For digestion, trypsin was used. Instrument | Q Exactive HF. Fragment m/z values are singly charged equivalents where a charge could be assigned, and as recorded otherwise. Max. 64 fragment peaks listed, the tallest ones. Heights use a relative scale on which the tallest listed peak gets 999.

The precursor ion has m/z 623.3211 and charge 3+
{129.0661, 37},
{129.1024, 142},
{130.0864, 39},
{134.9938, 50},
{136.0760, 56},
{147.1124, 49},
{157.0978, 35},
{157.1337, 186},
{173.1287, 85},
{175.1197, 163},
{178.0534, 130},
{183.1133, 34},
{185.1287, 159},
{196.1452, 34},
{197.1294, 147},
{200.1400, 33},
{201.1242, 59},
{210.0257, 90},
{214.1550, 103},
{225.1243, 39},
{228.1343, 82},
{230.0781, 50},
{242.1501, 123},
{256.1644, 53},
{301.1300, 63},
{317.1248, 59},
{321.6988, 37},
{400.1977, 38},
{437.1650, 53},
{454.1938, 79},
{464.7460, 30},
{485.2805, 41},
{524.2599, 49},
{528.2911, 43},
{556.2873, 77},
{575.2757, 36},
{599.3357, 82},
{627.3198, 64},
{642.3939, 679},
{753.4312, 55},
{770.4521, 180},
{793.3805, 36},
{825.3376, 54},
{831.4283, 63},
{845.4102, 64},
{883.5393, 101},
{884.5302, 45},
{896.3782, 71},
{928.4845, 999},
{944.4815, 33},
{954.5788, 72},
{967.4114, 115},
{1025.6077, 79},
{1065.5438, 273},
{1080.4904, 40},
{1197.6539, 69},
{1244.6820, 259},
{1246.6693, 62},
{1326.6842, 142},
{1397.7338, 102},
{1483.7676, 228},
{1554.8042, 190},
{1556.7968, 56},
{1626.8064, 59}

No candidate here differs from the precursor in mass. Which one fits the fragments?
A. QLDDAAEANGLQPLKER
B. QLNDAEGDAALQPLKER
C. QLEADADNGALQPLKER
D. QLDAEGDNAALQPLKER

The answer is B, QLNDAEGDAALQPLKER. Totals of matched b and y ions: 7 for A, 13 for B, 8 for C and 9 for D.

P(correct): 99%
Ion assignments:
- y5, 642.3939
- y6, 770.4521
- y1, 175.1197
- y12, 1326.6842
- b2, 242.1501
- b10-H2O, 967.4114
- a2, 214.1550
- y13, 1397.7338
- y7, 883.5393
- y11++, 599.3357
- y9, 1025.6077
- b4-NH3, 454.1938
- y8, 954.5788
- b9-H2O, 896.3782
- y11, 1197.6539
- y15, 1626.8064
- y6-NH3, 753.4312
- b8-H2O, 825.3376
- internal-AAL, 256.1644
- b11-H2O, 1080.4904
- b2-NH3, 225.1243
- y5++, 321.6988